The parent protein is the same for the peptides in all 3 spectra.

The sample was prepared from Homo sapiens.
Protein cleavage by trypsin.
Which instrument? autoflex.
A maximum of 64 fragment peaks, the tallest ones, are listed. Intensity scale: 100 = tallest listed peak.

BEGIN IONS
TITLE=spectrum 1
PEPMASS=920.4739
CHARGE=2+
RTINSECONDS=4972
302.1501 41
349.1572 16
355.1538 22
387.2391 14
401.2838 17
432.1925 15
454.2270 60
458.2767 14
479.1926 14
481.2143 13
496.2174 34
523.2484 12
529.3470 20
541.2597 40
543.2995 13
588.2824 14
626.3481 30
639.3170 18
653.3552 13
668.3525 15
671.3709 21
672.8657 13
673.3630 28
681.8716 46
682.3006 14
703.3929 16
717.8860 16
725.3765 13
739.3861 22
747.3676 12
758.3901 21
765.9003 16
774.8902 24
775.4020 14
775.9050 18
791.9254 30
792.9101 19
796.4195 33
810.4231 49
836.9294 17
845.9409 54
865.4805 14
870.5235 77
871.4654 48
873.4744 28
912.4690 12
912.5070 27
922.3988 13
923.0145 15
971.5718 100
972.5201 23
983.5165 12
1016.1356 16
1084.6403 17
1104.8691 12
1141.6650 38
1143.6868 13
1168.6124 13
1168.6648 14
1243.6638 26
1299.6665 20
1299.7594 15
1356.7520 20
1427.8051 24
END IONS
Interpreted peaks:
  349.1572 y3
  496.2174 y4
  1299.6665 y11
  791.9254 y14²⁺
  454.2270 b5
  541.2597 b6
  1243.6638 b12
  672.8657 b13²⁺
  810.4231 b15²⁺
  845.9409 b16²⁺
  479.1926 y4-NH3
  523.2484 b6-H2O
  983.5165 b10-H2O
  836.9294 b16-H2O²⁺
Best match: AADPVSPLLHELTFQAM (0.99)

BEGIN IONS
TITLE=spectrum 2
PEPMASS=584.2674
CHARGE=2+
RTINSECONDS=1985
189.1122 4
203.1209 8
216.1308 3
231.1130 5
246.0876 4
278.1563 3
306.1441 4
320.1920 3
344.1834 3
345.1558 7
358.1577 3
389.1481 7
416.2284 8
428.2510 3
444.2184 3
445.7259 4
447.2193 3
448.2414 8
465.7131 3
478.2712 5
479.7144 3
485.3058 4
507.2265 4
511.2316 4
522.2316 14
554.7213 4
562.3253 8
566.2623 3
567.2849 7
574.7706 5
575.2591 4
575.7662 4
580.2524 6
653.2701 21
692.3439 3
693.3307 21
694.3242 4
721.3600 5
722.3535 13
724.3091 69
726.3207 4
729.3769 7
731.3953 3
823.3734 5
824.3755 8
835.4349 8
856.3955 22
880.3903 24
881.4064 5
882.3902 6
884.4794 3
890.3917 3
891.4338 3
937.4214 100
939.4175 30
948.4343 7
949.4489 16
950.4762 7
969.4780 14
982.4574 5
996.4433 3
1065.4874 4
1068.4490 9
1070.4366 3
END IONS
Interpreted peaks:
  522.2316 y4
  653.2701 y5
  724.3091 y6
  823.3734 y7
  880.3903 y8
  937.4214 y9
  1068.4490 y10
  231.1130 b2
  345.1558 b4
  444.2184 b5
  203.1209 a2
  416.2284 a5
  575.2591 parent-H2O²⁺
  575.7662 parent-NH3²⁺
  246.0876 int MGG
Best match: VMGGVAMSEMR (0.99)

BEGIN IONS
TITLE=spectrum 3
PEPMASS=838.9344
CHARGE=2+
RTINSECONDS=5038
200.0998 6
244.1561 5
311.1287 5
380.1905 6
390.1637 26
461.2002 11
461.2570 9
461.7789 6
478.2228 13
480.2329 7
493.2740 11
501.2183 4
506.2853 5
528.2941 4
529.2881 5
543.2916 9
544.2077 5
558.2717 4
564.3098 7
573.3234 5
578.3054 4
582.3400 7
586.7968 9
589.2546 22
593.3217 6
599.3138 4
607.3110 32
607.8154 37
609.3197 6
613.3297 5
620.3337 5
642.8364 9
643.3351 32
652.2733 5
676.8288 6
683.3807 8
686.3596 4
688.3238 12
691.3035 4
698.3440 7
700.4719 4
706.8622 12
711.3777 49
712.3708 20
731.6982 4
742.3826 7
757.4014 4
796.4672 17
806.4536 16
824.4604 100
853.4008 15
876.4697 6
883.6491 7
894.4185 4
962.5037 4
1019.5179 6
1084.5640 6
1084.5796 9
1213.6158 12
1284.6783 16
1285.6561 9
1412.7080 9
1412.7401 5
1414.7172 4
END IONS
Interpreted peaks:
  853.4008 y7
  380.1905 b3
  493.2740 b4
  564.3098 b5
  711.3777 b6
  824.4604 b7
  461.2570 b8²⁺
  1084.5796 b9
  1213.6158 b10
  607.3110 b10²⁺
  642.8364 b11²⁺
  1412.7080 b12
  706.8622 b12²⁺
  806.4536 b7-H2O
  698.3440 b12-NH3²⁺
  683.3807 a6
  796.4672 a7
  200.0998 int AQ
  390.1637 int PYE
  461.2002 int PYEA
  589.2546 int PYEAQ
  688.3238 int PYEAQV
  607.8154 b10²⁺+i
Best match: EIHLAFLPYEAQVF (0.99)

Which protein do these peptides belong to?
Syntaxin-binding protein 2 (STXBP2, Q15833).

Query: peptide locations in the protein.
EIHLAFLPYEAQVF (132-145), AADPVSPLLHELTFQAM (236-252), VMGGVAMSEMR (538-548).

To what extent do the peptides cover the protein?
42 out of 593 residues (7%).